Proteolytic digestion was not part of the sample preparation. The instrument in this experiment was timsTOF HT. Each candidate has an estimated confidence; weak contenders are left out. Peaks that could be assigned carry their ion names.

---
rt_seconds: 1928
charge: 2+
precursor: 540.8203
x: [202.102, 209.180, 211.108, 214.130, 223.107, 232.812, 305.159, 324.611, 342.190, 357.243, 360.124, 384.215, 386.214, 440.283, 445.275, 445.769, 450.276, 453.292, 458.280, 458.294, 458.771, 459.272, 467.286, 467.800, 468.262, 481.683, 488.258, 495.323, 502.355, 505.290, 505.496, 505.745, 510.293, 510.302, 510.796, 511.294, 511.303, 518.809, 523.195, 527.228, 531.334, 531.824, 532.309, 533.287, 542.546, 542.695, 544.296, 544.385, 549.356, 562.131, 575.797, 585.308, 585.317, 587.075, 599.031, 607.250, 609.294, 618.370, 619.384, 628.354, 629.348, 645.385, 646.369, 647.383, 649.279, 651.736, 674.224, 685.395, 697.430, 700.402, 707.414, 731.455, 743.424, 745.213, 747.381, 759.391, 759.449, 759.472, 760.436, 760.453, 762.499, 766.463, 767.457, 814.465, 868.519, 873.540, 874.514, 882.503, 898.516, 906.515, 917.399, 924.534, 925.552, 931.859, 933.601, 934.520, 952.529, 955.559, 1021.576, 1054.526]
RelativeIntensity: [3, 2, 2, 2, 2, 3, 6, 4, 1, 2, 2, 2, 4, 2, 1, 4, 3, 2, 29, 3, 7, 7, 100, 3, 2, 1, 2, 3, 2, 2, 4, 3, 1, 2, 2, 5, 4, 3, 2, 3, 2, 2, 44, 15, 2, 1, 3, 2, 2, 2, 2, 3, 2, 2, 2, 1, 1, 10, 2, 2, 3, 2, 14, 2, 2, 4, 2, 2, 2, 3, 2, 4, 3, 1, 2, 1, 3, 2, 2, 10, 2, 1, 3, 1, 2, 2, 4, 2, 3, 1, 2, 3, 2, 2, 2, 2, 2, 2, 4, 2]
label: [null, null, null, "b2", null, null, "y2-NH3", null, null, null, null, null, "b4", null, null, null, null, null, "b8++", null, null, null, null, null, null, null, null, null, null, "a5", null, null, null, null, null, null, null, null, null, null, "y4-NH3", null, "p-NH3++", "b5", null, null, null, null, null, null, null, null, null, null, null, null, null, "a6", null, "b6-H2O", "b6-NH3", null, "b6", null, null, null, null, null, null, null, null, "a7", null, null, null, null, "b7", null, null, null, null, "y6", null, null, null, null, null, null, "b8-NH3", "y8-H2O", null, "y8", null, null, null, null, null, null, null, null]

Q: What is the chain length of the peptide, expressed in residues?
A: 9 residues in total.

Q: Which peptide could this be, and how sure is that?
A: RGTAFIIRF
Match probability: 99%
Alternative assignments: n/a

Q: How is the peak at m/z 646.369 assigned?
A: m/z 646.369: b6, the first 6 residues (RGTAFI), charge 1+.